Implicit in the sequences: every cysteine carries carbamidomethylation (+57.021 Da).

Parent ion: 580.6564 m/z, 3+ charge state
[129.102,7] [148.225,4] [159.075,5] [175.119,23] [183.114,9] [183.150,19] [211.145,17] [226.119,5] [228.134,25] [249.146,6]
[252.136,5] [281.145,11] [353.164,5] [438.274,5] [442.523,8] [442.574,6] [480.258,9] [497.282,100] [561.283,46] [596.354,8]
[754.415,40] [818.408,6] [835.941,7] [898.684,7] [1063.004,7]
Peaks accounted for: 175.12 y1 | 561.28 y5 | 281.15 y5^2+ | 818.41 y8 | 228.13 b2 | 438.27 b4 | 497.28 y5-CH4SO | 249.15 y5-CH4SO^2+ | 596.35 y6-CH4SO
What it could be:
- INPLIGSAGVSAVPM[+15.9949]AAR 90%
Mods: oxidation on M15
Precursor error: +4.2 ppm
Intensity explained: 59%

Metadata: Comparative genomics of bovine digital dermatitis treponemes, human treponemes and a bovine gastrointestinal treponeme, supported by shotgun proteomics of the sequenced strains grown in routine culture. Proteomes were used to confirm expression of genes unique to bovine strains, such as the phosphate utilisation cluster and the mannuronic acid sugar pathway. Recorded for this sample: material: cell pellet. The peptides come from proteins digested with trypsin. The instrument used was Q Exactive.